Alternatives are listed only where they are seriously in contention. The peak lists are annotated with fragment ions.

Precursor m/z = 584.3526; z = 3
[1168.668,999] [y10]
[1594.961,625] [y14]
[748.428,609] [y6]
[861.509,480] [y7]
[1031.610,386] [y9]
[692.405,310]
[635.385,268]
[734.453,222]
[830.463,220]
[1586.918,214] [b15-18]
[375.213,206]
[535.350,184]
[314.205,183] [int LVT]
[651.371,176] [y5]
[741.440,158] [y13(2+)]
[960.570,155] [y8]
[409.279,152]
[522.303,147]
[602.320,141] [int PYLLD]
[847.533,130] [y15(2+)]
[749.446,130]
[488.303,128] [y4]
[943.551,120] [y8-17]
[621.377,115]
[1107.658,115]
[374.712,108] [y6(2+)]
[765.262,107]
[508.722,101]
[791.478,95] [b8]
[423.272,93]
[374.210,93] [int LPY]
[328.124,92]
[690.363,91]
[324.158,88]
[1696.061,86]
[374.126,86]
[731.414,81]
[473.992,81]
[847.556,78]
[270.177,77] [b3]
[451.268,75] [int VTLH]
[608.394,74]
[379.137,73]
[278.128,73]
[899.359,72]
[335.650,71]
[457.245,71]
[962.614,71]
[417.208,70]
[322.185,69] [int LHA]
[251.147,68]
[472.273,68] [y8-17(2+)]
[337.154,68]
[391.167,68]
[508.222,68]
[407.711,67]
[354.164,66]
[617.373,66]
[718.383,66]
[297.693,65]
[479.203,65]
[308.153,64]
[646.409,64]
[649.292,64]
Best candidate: GVLVTLHAVLPYLLDK [high]
Mods: none | Formula: C84H139N19O21 | Precursor mass error: -1.9 ppm | Intensity explained: 53% | From protein: Peroxisome biogenesis factor 10 (PEX10, O60683)

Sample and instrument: Derived from Homo sapiens. For digestion, trypsin was used.